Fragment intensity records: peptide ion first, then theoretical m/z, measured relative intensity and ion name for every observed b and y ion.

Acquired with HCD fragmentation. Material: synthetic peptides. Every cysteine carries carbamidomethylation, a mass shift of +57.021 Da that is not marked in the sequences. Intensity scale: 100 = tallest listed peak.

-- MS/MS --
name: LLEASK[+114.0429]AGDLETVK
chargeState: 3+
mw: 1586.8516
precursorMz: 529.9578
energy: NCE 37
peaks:
147.113	37 y1+
227.175	37 b2+
246.181	17 y2+
347.229	24 y3+
356.218	6 b3+
476.271	13 y4+
537.793	9 y9++
589.356	30 y5+
704.383	19 y6+
761.404	98 y7+
832.441	100 y8+
1074.579	7 y9+
1161.611	7 y10+
1232.648	6 y11+

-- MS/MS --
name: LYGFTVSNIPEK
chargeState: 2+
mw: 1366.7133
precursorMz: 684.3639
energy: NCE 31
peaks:
147.113	7 y1+
276.155	4 y2+
277.155	37 b2+
334.176	35 b3+
373.208	100 y3+
481.245	1 b4+
486.292	10 y4+
582.292	1 b5+
600.335	7 y5+
687.367	35 y6+
786.436	25 y7+
882.436	3 b8+
887.483	44 y8+
995.520	1 b9+
1034.552	11 y9+
1091.573	65 y10+
1092.572	26 b10+
1254.636	8 y11+

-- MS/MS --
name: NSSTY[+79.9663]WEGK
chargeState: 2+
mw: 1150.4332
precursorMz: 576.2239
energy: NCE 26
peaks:
147.113	10 y1+
202.082	55 b2+
204.134	27 y2+
289.114	2 b3+
333.177	9 y3+
432.170	7 y6++
475.686	14 y7++
519.202	12 y8++
519.256	14 y4+
633.192	1 b5+
762.286	32 y5+
863.333	61 y6+
950.366	100 y7+
1037.398	18 y8+

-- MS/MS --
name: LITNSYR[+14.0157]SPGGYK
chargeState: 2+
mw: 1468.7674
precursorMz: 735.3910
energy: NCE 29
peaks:
147.113	18 y1+
227.175	19 b2+
310.176	7 y2+
521.272	17 y5+
571.783	7 y10++
608.304	8 y6+
622.307	100 y11++
678.849	26 y12++
778.421	6 y7+
941.484	7 y8+
949.510	17 b8+
1028.516	18 y9+
1103.584	7 b10+
1142.559	18 y10+
1160.606	21 b11+
1243.607	63 y11+
1323.669	21 b12+

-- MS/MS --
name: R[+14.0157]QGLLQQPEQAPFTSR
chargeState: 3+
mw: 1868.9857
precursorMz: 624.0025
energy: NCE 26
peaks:
175.119	2 y1+
262.151	2 y2+
291.690	13 b5++
299.183	2 b2+
304.164	16 y5++
355.719	17 b6++
363.199	6 y3+
419.748	20 b7++
468.275	5 b8++
469.288	30 b4+
510.267	2 y4+
516.759	81 y9++
532.796	2 b9++
582.372	43 b5+
596.825	7 b10++
607.320	69 y5+
632.344	19 b11++
678.357	27 y6+
710.431	46 b6+
806.416	38 y7+
838.489	93 b7+
935.458	13 y8+
1032.511	100 y9+
1064.585	2 b9+
1160.569	6 y10+
1263.680	3 b11+

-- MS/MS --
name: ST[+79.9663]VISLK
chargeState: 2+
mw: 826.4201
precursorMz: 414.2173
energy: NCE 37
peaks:
147.113	100 y1+
260.197	56 y2+
269.053	4 b2+
280.194	2 y5++
347.229	87 y3+
460.313	82 y4+
559.381	23 y5+

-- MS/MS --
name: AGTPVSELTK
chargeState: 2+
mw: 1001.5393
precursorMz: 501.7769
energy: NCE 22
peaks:
129.066	1 b2+
147.113	2 y1+
230.114	23 b3+
248.160	2 y2+
387.224	100 y7++
437.748	23 y8++
466.258	2 y9++
577.319	8 y5+
676.388	7 y6+
773.440	55 y7+
874.488	1 y8+